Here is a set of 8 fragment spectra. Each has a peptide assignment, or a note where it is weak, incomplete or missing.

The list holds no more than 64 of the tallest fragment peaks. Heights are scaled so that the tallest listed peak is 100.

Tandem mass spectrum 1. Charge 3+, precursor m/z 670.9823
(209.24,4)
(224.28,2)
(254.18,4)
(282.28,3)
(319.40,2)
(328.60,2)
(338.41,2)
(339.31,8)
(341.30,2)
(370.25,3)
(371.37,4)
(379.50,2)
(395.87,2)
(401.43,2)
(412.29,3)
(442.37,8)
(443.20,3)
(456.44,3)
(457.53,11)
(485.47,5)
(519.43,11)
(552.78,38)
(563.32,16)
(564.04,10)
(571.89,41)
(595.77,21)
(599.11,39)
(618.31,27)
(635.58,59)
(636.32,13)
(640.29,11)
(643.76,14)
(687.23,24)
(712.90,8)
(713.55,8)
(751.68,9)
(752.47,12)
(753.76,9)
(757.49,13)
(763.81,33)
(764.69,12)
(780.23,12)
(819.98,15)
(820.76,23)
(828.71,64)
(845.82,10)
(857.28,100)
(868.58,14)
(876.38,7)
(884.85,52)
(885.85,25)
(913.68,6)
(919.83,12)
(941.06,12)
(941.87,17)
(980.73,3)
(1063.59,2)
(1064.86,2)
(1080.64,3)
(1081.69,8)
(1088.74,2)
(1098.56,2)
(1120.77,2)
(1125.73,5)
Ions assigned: 282.28 -> b(3)-NH3 | 457.53 -> y(9) 2+ | 519.43 -> y(5) | 563.32 -> y(11) 2+ | 571.89 -> y(16) 3+ | 643.76 -> y(12) 2+ | 687.23 -> y(13) 2+ | 757.49 -> y(7) | 780.23 -> y(14) 2+ | 857.28 -> y(16) 2+ | 876.38 -> y(17)-H2O 2+ | 913.68 -> y(9) | 941.87 -> y(18) 2+ | 1098.56 -> b(10) | 1125.73 -> y(11)
Match: QIGPGE(cam)SC(cam)PDGVTHSISGR - 35%; alternatively (cam)-QIGPGESC(cam)PDGVTHSISGR - 20%
The peaks do not settle the modification site.

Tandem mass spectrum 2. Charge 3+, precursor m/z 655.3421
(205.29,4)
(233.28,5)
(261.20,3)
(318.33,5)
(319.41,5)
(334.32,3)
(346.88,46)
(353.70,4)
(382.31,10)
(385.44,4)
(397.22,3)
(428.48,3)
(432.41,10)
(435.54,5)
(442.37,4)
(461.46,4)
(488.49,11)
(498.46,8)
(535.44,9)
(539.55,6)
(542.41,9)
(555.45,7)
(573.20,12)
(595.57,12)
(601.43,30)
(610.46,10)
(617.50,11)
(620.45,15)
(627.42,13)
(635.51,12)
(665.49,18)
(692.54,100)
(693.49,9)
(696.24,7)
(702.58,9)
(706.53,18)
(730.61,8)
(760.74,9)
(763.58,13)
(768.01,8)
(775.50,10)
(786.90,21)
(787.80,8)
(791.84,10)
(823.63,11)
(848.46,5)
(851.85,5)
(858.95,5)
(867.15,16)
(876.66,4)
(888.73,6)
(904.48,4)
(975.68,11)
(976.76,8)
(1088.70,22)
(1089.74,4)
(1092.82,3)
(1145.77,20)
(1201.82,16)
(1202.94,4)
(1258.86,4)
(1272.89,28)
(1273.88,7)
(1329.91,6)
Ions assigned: 318.33 -> y(5) 2+ | 442.37 -> b(4) | 555.45 -> b(5) | 617.50 -> y(5)-H2O | 635.51 -> y(5) | 665.49 -> b(12) 2+ | 702.58 -> b(6) | 706.53 -> y(6) | 876.66 -> y(8) | 1088.70 -> b(9) | 1089.74 -> b(9) isotope | 1145.77 -> b(10) | 1258.86 -> b(11) | 1329.91 -> b(12)
Match: (cam)-AALELFEQEGLAPYLSR - 10%; alternatively AALELFEQE(cam)GLAPYLSR - 10%; alternatively AALE(cam)LFEQEGLAPYLSR - 5%
The peaks do not settle the modification site.

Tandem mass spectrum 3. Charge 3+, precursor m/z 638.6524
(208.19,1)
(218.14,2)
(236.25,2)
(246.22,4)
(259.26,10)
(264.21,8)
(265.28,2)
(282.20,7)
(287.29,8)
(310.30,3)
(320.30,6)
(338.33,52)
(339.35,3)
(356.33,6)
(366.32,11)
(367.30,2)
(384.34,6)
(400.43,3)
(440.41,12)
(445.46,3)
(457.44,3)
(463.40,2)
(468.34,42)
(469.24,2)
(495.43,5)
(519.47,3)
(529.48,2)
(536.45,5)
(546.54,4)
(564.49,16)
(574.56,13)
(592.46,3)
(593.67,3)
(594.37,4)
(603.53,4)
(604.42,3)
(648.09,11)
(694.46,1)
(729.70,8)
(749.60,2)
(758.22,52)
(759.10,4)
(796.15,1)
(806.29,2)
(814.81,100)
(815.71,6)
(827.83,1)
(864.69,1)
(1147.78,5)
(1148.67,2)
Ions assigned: 259.26 -> a(2) | 287.29 -> b(2) | 366.32 -> y(6)-H2O 2+ | 400.43 -> b(3) | 457.44 -> b(4) | 574.56 -> y(9) 2+ or b(9)-H2O 2+ | 648.09 -> y(10) 2+ | 729.70 -> y(11) 2+ | 758.22 -> y(12) 2+ | 814.81 -> y(13) 2+
Match: (+26)-FLLGYFPWDSTKEER - 70%

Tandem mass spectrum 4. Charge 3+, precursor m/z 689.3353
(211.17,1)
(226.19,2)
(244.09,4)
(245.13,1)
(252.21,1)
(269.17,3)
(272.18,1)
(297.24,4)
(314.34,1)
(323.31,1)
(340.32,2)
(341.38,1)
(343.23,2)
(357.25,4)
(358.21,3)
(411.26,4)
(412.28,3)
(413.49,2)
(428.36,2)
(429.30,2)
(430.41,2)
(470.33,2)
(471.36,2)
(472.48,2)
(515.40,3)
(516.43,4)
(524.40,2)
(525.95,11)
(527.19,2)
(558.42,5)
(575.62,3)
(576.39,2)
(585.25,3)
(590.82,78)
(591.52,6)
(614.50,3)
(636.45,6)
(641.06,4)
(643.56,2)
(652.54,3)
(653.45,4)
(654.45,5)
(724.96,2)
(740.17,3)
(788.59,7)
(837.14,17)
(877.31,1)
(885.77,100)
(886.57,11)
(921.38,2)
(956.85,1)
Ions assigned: no assignments
Match: no reliable match

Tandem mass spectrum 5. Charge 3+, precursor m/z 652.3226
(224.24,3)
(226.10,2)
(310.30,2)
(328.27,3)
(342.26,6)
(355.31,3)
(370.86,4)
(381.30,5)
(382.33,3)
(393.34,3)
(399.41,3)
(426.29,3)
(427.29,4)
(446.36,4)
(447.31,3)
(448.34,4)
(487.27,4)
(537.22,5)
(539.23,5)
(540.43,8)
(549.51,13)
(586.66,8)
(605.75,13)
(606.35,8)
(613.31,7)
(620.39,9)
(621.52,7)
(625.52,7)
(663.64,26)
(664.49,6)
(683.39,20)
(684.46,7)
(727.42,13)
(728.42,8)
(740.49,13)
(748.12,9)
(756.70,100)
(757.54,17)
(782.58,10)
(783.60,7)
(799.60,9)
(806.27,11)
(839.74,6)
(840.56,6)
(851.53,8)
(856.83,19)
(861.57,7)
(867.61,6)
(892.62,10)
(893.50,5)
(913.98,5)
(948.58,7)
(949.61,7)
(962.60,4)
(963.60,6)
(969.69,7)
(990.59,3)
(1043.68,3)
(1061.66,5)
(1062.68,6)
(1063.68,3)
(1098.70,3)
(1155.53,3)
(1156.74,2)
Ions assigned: 328.27 -> b(3)-NH3 | 426.29 -> b(4)-H2O | 427.29 -> b(4)-NH3 | 549.51 -> y(9) 2+ | 605.75 -> y(10) 2+ | 663.64 -> y(11) 2+ | 683.39 -> y(6) | 684.46 -> y(6) isotope | 727.42 -> b(6)-H2O | 756.70 -> y(12) 2+ | 782.58 -> y(7) | 806.27 -> y(13) 2+ | 840.56 -> b(7)-H2O | 856.83 -> y(14) 2+
Match: QDTVWDIE(cam)EVPRPEGK - 35%; alternatively QDTVWDIEE(cam)VPRPEGK - 25%; alternatively QDTVWDIEEVPRPE(cam)GK - 10%
The peaks do not settle the modification site.

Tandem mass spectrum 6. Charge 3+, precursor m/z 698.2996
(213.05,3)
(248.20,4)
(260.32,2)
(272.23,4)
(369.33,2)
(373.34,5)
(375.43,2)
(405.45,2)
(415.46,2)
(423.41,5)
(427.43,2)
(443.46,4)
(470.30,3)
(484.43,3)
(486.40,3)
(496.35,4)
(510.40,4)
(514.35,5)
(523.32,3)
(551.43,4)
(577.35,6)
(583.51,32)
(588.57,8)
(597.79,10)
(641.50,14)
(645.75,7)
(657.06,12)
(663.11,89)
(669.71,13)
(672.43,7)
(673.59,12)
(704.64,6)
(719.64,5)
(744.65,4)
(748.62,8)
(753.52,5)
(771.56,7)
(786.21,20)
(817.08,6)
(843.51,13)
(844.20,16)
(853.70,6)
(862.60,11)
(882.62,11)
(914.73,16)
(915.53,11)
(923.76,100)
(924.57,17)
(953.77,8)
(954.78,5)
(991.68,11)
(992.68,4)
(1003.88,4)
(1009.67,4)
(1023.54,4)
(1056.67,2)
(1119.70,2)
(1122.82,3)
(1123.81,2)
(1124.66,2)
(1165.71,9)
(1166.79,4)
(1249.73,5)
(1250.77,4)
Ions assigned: 248.20 -> b(2) | 470.30 -> y(3) | 486.40 -> y(7) 2+ | 523.32 -> b(4) | 669.71 -> y(15) 3+ | 704.64 -> y(11) 2+ | 786.21 -> y(12) 2+ | 843.51 -> y(13) 2+ | 914.73 -> y(14)-H2O 2+ or y(14)-NH3 2+ | 923.76 -> y(14) 2+ | 1023.54 -> b(8)
Match: SC(cam)C(cam)DYSLHVDISE(cam)WHK - 25%; alternatively SC(cam)C(cam)DYSLHVD(cam)ISEWHK - 20%; alternatively SC(cam)C(cam)DYSLH(cam)VDISEWHK - 15%; alternatively SC(cam)C(cam)DYSLHVDISEWH(cam)K - 5%
The peaks do not settle the modification site.

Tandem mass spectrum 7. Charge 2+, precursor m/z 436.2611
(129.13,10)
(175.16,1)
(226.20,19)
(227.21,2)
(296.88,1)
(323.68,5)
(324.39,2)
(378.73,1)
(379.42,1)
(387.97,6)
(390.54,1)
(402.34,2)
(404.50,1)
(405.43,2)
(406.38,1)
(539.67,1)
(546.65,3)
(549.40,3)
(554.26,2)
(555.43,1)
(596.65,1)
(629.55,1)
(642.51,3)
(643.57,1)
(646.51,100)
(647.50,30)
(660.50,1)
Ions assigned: 226.20 -> b(2) | 323.68 -> y(5) 2+ | 387.97 -> y(6) 2+ | 549.40 -> y(4) | 646.51 -> y(5) | 647.50 -> y(5) isotope
Match: PKPFLNR - 99%
Formula: C41H66N12O9
Bonds covered: 3 of 6

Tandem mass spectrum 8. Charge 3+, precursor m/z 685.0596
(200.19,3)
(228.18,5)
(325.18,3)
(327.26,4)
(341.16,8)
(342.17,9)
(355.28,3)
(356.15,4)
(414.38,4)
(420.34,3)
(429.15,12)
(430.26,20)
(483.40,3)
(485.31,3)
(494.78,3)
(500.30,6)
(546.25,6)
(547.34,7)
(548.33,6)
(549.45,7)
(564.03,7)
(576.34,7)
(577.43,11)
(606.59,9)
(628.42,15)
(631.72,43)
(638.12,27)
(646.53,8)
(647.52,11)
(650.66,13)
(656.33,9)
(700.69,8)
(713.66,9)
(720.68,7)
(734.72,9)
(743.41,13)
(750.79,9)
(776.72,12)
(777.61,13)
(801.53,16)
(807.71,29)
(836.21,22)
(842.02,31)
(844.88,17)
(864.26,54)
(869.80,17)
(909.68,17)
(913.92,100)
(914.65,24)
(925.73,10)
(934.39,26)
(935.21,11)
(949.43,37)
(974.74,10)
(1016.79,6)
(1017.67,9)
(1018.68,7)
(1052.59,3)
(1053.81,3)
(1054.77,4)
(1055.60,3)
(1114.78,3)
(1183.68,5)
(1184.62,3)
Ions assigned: 200.19 -> a(2) | 228.18 -> b(2) | 327.26 -> b(3) | 483.40 -> y(4)-NH3 | 500.30 -> y(4) | 628.42 -> y(5) | 656.33 -> b(11) 2+ | 713.66 -> b(12) 2+ | 743.41 -> y(6) | 777.61 -> b(13) 2+ | 807.71 -> y(13) 2+ | 864.26 -> y(14) 2+ | 913.92 -> y(15) 2+ | 949.43 -> y(16) 2+ | 1114.78 -> y(9)
Match: (cam)-VAVLEQEIKDKDQLVLR - 80%

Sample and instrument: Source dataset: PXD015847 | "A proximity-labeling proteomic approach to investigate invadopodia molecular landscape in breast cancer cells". The sample analysed here came from Homo sapiens. Digested with trypsin. The peptides were measured on LTQ Orbitrap Velos. Fragments were measured at unit resolution, so match them within 0.5 m/z.